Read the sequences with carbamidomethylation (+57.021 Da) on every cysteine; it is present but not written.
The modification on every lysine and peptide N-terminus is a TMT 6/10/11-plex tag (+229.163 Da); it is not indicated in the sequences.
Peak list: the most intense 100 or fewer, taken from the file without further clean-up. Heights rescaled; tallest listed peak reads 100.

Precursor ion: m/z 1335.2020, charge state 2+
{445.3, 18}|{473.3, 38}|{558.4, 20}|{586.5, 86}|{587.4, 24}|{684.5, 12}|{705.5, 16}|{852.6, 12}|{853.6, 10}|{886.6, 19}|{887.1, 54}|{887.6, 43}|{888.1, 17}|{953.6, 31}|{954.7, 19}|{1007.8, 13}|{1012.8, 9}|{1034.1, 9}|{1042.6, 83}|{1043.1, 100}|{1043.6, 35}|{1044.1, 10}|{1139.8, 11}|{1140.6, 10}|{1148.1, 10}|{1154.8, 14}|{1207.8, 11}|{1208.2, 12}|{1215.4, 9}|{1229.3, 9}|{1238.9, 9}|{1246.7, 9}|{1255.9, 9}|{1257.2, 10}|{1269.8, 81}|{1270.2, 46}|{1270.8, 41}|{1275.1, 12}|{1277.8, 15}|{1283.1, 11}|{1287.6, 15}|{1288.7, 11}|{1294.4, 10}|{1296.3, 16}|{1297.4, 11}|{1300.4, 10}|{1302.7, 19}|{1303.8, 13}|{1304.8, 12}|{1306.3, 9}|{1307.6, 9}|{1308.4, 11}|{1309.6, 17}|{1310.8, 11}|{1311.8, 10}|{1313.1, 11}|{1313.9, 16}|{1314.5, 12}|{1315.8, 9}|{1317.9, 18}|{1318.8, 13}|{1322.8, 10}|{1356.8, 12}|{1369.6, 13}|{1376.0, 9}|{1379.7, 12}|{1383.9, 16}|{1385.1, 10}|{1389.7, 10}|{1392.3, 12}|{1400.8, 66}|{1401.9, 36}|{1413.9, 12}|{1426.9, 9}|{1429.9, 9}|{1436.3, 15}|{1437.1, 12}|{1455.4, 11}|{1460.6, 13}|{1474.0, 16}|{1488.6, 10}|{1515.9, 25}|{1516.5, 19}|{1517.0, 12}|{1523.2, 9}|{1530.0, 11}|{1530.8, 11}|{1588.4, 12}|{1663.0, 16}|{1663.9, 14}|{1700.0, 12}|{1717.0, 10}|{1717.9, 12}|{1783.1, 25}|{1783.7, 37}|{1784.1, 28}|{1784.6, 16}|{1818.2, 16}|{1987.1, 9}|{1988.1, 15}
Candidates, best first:
1. GWLPPNLFN(+0.98)CTSVTFSELK, probability 99%
Mods: deamidation on N9; Chemical formula: C118[13C]8H191N25[15N]2O34S; Error: -3.1 ppm; Matched intensity: 36%; Backbone bonds with an ion: 11 of 18; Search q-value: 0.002; Protein match: Cadherin EGF LAG seven-pass G-type receptor 2 (Celsr2, Q9R0M0); Position in protein: 2016-2034; Species: Mus musculus; Measured neutral mass: 2668.389 Da; Order not shown by the fragments: G1-W2, P5-L7, S12-V13, S16-K19
Peaks accounted for: 705.5 (y4), 852.6 (y5), 953.6 (y6), 1139.8 (y8), 1400.8 (y10), 1515.9 (y11), 1663.0 (y12), 1987.1 (y15), 1042.6 (y16++), 473.3 (b2), 586.5 (b3), 1007.8 (b7), 1154.8 (b8), 1269.8 (b9), 1429.9 (b10), 1530.8 (b11), 1717.0 (b13), 445.3 (a2), 558.4 (a3), 587.4 (b3 M+1), 954.7 (y6 M+1), 1140.6 (y8 M+1), 1401.9 (y10 M+1), 1663.9 (y12 M+1), 1717.9 (b13 M+1)

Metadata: Sample from Mus musculus. Sample details: material: cerebral cortex; time: adult; extract: N-glycopeptides (HILIC and multi-lectin enrichment, PNGase F deglycosylated); fraction: 15. Proteins were cut into peptides with trypsin. Spectra were recorded on Orbitrap Fusion Lumos using CID fragmentation. Fragment m/z values are accurate only to about 0.5.